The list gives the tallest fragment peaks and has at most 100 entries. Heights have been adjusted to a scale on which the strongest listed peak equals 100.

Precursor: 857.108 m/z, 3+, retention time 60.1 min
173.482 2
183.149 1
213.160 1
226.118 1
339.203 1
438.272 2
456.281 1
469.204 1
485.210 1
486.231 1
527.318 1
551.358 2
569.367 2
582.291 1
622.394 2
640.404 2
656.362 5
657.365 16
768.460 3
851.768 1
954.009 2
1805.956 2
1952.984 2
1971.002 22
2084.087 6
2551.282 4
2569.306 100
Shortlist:
1) ATANQIPIISAEHLTSHKYVTQM[Oxidation]	low, 60%
Assigned peaks:
226.12  b3-H2O
469.20  b5-NH3
486.23  b5
582.29  b6-NH3
1952.98  y17-H2O
1971.00  y17
2084.09  y18
2569.31  p

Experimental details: Organism: Homo sapiens. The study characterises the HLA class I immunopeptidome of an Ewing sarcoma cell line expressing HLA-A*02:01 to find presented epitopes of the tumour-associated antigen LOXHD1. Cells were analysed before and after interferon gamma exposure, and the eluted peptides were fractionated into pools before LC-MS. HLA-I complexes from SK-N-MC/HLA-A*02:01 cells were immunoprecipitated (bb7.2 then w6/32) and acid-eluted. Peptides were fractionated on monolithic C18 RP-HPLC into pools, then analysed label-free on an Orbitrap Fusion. Conditions of this sample: run type: fraction series; strain: SK-N-MC expressing HLA-A*02:01; material: cells; health: Ewing sarcoma; treatment: untreated; extract: HLA class I peptides (bb7.2 immunoprecipitation); fraction: 6. The peptides were analyzed without enzymatic digestion. Acquired on Orbitrap Fusion.